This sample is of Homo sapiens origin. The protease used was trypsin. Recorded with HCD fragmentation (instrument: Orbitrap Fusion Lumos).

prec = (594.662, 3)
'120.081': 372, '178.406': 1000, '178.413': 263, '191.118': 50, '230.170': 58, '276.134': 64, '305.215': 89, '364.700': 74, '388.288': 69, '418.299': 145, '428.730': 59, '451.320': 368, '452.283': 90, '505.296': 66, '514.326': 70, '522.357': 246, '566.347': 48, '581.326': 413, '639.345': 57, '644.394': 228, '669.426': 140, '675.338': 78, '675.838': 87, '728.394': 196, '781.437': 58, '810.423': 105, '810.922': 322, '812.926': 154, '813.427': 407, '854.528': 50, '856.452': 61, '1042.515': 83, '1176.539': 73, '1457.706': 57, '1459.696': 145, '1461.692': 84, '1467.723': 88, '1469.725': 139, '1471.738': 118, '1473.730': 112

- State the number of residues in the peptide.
  It has 10 residues.

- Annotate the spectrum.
  * 120.081 = immonium F
* 305.215 = intact tag
* 451.320 = y_1
* 452.283 = b_1
* 522.357 = y_2
* 581.326 = b_2
* 669.426 = y_3
* 728.394 = b_3
* 856.452 = b_4
* 1042.515 = b_6

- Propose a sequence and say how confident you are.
  [TMTpro]-FEFQADAFAK[TMTpro]
Assignment confidence: 99%